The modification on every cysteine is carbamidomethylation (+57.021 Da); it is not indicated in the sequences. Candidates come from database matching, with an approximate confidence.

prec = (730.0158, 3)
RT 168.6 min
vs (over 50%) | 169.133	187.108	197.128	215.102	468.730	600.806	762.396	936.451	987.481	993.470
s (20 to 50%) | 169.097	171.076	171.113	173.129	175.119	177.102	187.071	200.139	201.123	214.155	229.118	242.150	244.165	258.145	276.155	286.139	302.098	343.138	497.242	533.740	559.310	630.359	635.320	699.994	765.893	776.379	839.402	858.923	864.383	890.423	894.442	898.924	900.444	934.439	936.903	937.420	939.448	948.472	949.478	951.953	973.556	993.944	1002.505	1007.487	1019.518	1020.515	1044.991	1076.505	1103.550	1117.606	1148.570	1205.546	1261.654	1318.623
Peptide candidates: {"VDADAGELVLEHYGNTIDEK": "99%"}
Calculated monoisotopic mass: 2187.0332 Da | Error: -3.5 ppm | Matched intensity: 28% | Backbone bonds with an ion: 12 of 19
Fragment ions: 276.155 (y2), 776.379 (y7), 939.448 (y8), 1076.505 (y9), 1205.546 (y10), 1318.623 (y11), 765.893 (y13(2+)), 858.923 (y15(2+)), 894.442 (y16(2+)), 951.953 (y17(2+)), 987.481 (y18(2+)), 1044.991 (y19(2+)), 215.102 (b2), 286.139 (b3), 890.423 (b17-H2O(2+)), 187.108 (a2), 258.145 (a3), 302.098 (internal-DAD)

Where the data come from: Recorded for this sample: organism: Synechococcus; treatment: cyanophage infection. Digestion enzyme: trypsin. Spectra from Q Exactive, fragmentation method HCD.